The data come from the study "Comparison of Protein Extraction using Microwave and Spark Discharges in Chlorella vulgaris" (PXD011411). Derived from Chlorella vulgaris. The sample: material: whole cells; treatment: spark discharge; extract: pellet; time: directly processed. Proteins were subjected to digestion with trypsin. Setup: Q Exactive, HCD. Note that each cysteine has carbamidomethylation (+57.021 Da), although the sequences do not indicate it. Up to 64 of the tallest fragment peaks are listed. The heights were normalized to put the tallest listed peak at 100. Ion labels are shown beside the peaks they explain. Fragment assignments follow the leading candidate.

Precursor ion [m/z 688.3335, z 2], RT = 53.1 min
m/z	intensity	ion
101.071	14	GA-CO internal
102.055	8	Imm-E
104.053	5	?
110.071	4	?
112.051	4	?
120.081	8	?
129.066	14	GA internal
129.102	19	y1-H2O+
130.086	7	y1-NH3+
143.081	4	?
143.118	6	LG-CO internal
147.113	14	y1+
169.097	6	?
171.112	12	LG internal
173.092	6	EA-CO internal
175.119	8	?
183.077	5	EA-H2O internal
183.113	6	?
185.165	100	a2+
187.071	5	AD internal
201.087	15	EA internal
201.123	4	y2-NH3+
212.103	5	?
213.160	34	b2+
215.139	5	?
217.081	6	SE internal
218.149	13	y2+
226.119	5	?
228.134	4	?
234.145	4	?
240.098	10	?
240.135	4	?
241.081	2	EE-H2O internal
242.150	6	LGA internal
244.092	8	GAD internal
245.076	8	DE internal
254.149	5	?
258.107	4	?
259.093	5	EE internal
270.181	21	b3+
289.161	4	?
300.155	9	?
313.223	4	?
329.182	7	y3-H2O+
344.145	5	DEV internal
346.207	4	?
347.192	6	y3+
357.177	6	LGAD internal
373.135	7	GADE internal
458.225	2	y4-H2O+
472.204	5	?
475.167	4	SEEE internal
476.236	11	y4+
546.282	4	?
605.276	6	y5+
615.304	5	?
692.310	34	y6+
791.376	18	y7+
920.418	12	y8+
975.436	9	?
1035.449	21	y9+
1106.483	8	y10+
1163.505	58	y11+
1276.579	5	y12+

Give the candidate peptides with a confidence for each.
VLGADEVSEEEAK
Conf.: very high

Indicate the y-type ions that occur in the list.
y1, y2, y3, y4, y5, y6, y7, y8, y9, y10, y11 and y12.